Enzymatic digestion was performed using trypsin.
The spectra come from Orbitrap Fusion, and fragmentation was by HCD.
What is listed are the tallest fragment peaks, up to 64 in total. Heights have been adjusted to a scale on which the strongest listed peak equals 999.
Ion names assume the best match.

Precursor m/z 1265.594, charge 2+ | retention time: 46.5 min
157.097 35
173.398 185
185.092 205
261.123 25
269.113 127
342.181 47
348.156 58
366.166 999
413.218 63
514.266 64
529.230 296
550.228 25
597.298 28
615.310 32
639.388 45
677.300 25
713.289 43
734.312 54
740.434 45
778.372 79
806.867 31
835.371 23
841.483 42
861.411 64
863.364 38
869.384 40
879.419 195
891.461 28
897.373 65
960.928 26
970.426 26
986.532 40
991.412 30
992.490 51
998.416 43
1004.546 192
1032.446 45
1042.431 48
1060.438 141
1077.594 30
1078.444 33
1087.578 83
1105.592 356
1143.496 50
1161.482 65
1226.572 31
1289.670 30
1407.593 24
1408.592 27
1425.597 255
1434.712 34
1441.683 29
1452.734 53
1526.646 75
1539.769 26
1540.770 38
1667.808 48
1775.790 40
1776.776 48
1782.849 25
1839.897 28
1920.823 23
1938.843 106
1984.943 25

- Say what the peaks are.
  269.113 y2, 366.166 y3, 529.230 y4, 863.364 y8, 991.412 y10, 1078.444 y11, 1425.597 y14, 1526.646 y15, 639.388 b6, 740.434 b7, 841.483 b8, 1004.546 b9, 1105.592 b10, 1289.670 b12, 1452.734 b13, 1539.769 b14, 348.156 y3-H2O, 1060.438 y11-H2O, 1407.593 y14-H2O, 986.532 b9-H2O, 1087.578 b10-H2O, 1434.712 b13-H2O, 1077.594 a10, 157.097 int. PS-CO, 185.092 int. PS, 261.123 int. YP, 342.181 int. PPF, 413.218 int. PPFA, 514.266 int. PPFAT, 615.310 int. PPFATT, 1408.592 y14-H2O isotope, 1540.770 b14 isotope

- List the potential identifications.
  LLPPFATTYTPSYSGAGGGYYPSY
Assignment confidence: 0.99
Close rivals: none close

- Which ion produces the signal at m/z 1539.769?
  What appears at m/z 1539.769 is b14, namely the first 14 residues (LLPPFATTYTPSYS), charge 1+.

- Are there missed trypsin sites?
  Count: 0.

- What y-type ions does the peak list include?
  y2, y3, y4, y8, y10, y11, y14 and y15.

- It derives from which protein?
  cytochrome-c oxidase (ctaC2, A0A0D8FR91), residues 273 to 296.